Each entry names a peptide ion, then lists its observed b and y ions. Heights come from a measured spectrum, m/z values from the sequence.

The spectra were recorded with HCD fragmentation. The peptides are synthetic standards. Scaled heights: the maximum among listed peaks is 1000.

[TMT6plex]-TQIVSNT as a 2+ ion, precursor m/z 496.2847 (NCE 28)
  120.066 70 y1
  234.108 110 y2
  321.140 70 y3
  331.218 20 b1
  459.276 340 b2
  572.361 860 b3
  671.429 1000 b4
  758.461 490 b5
  872.504 100 b6

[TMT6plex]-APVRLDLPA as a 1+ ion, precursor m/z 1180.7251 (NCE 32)
  301.207 90 b1
  497.328 30 b3
  653.430 80 b4
  684.404 10 y6
  766.514 30 b5
  880.525 70 y8
  881.541 1000 b6
  994.625 180 b7
  1091.677 20 b8

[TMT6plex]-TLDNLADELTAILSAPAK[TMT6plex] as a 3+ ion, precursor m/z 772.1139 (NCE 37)
  272.686 40 y3^2
  376.276 410 y1
  444.302 10 b2
  447.313 90 y2
  544.366 1000 y3
  559.329 60 b3
  615.403 210 y4
  673.372 200 b4
  702.435 310 y5
  729.424 20 y12^2
  786.456 210 b5
  815.519 140 y6
  857.493 330 b6
  928.603 50 y7
  972.520 250 b7
  1100.688 20 y9
  1101.562 300 b8
  1214.647 60 b9
  1315.694 30 b10
  1386.731 40 b11